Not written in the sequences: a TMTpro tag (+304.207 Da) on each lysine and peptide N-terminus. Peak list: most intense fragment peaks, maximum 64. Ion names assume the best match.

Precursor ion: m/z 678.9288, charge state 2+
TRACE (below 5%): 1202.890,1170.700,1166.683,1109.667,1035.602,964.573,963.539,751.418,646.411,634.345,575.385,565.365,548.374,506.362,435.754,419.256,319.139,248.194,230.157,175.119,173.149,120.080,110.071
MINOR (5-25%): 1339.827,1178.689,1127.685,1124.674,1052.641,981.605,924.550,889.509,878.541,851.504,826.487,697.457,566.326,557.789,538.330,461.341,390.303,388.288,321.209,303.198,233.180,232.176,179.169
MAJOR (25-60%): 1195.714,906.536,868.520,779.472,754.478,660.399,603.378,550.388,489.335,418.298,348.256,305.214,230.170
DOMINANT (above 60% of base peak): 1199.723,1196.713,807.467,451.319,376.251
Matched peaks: 451.319 is y1; 550.388 is y2; 697.457 is y3; 754.478 is y4; 868.520 is y5; 981.605 is y6; 376.251 is b1; 489.335 is b2; 603.378 is b3; 660.399 is b4; 807.467 is b5; 906.536 is b6; 964.573 is y6-NH3; 889.509 is b6-NH3; 348.256 is a1; 461.341 is a2; 575.385 is a3; 779.472 is a5; 878.541 is a6; 319.139 is internal NGF; 120.080 is imm F; 305.214 is cleaved tag
Peptide candidates:
#1 ALNGFVK (confident, 99%)
Elemental formula: C51[13C]14H107N11[15N]4O15; Calculated mass: 1355.8422 Da; Matched intensity: 55%; Backbone bonds with an ion: 6 of 6; Protein: Alpha-aminoadipic semialdehyde synthase, mitochondrial (Aass, Q99K67); Taxon: Mus musculus; Neutral mass: 1355.843 Da

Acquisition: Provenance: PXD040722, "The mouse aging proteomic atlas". The sample was prepared from Mus musculus. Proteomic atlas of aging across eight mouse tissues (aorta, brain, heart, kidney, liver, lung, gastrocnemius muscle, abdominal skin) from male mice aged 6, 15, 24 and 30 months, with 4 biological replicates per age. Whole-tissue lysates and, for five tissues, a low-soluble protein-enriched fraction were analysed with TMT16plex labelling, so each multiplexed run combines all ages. Sample details: strain: C57BL/6J; genotype: wild type; mixed in run: ages 6, 15, 24 and 30 months. The peptides come from proteins digested with trypsin. Instrument for these spectra: Orbitrap Fusion Lumos.